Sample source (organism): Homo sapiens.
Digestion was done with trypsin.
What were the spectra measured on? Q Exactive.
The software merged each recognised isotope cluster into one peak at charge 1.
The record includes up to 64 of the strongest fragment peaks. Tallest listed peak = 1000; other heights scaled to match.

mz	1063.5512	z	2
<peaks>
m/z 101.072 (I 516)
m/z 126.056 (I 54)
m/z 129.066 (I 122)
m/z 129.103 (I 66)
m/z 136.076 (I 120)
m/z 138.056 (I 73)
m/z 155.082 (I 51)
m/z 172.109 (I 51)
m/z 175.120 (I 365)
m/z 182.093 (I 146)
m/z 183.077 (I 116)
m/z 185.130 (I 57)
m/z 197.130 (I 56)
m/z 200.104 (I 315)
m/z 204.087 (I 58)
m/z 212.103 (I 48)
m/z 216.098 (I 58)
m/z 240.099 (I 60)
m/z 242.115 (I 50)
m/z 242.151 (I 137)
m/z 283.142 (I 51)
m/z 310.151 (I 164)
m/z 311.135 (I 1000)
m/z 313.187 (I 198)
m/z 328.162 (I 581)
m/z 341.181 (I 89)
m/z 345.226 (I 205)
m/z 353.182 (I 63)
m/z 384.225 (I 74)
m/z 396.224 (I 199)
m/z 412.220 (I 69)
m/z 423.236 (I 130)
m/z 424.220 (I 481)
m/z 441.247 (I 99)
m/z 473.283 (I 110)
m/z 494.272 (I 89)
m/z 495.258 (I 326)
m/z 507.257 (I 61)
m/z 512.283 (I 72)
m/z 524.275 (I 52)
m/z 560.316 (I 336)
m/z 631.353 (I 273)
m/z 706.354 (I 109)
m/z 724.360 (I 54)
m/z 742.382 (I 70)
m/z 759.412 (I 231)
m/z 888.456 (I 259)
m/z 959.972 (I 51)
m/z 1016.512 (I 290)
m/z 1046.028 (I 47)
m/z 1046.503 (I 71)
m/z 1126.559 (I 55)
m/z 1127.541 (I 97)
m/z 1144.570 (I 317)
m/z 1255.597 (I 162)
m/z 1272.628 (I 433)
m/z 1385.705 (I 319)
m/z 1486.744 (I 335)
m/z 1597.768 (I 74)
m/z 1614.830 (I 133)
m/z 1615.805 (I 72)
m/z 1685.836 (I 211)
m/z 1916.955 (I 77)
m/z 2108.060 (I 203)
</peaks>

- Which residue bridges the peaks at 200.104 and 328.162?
  The gap equals 128.058 and corresponds to glutamine (Q), which has a residue mass of 128.059.

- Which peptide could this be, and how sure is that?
  QAQLAQTLQQQEQASQGLR
Certainty: 99%

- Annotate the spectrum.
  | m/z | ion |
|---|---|
| 311.14 | b3-NH3 |
| 328.16 | b3 |
| 101.07 | a1 |
| 424.22 | b4-NH3 |
| 1272.63 | y11 |
| 175.12 | y1 |
| 560.32 | y5 |
| 495.26 | b5-NH3 |
| 1385.71 | y12 |
| 1144.57 | y10 |
| 200.10 | b2 |
| 1016.51 | y9 |
| 631.35 | y6 |
| 888.46 | y8 |
| 759.41 | y7 |
| 345.23 | y3 |
| 313.19 | int. AQL |
| 310.15 | b3-H2O |
| 1255.60 | y11-NH3 |
| 182.09 | b2-H2O |
| 242.15 | int. QL |
| 1614.83 | y14 |
| 423.24 | b4-H2O |
| 183.08 | b2-NH3 |
| 473.28 | y4 |
| 441.25 | b4 |
| 1127.54 | y10-NH3 |
| 494.27 | b5-H2O |
| 384.23 | int. AQLA |
| 512.28 | b5 |
| 742.38 | y7-NH3 |
| 216.10 | int. SQ |
| 185.13 | int. LA |
| 1126.56 | y10-H2O |
| 724.36 | b7-NH3 |
| 172.11 | a2 |

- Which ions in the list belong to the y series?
  y1, y3, y4, y5, y6, y7, y8, y9, y10, y11, y12 and y14.

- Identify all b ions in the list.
  b2, b3, b4 and b5.

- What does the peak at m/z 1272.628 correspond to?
  m/z: 1272.628 | Ion: y11 | Description: the last 11 residues (QQQEQASQGLR), charge 1+

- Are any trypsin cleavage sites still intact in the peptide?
  No site was missed.